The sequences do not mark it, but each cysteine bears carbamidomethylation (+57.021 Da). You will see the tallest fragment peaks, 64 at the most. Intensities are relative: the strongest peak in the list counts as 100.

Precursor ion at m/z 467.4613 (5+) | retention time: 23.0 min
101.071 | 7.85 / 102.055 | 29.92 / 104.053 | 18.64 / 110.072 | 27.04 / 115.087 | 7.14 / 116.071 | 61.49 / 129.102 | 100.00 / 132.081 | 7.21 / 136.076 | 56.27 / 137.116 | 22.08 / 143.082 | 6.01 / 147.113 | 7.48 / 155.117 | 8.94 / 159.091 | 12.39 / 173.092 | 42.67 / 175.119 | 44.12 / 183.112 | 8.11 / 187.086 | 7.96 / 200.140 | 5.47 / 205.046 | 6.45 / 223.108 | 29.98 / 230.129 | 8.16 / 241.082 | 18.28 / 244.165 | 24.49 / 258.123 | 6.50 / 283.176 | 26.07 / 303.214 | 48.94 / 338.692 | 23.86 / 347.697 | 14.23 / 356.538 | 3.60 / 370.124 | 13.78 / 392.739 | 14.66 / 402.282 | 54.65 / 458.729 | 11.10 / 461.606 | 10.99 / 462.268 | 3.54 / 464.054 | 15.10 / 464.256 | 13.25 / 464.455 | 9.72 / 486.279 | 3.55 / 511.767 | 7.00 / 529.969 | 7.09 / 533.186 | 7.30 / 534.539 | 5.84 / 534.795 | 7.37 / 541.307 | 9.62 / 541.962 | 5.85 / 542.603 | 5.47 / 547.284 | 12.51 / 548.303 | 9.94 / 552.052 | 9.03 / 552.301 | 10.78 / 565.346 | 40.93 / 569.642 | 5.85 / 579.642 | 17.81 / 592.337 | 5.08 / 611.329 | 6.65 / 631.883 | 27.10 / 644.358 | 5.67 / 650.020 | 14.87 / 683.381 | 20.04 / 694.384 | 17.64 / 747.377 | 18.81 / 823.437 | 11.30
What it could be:
  KAWGGKKENLKAAQEEYVKR	99%
Modifications: none; Theoretical neutral mass: 2332.2652 Da; Error: +2.1 ppm; Share of listed intensity explained: 49%; Cleavages seen: 12 of 19; Residues whose order the peaks leave open: K1-A2, G4-L10
Annotated peaks: 101.071 -> Q immonium; 102.055 -> E immonium; 115.087 -> int(AA-CO); 136.076 -> Y immonium; 143.082 -> int(AA); 159.091 -> W immonium; 175.119 -> y1; 183.112 -> b2-NH3; 200.140 -> b2; 230.129 -> int(AW-CO); 258.123 -> int(AW); 283.176 -> y4 2+; 303.214 -> y2; 338.692 -> y5-H2O 2+; 347.697 -> y5 2+; 402.282 -> y3; 461.606 -> b13 3+; 464.054 -> p-NH3 5+; 464.256 -> p-NH3 5+ 13C; 464.455 -> p-NH3 5+ 13C2; 511.767 -> y8 2+; 547.284 -> y9 2+; 548.303 -> b10-NH3 2+; 565.346 -> y4; 611.329 -> y10 2+; 650.020 -> y17 3+; 683.381 -> b13-NH3 2+; 694.384 -> y5; 823.437 -> y6

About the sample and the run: Organism: Homo sapiens. Sample conditions: strain: MCF-7; material: cell lysate; method: SILAC, Q Exactive; silac pair: MCF-7 vs MCF-7 control. Fragmentation method: HCD.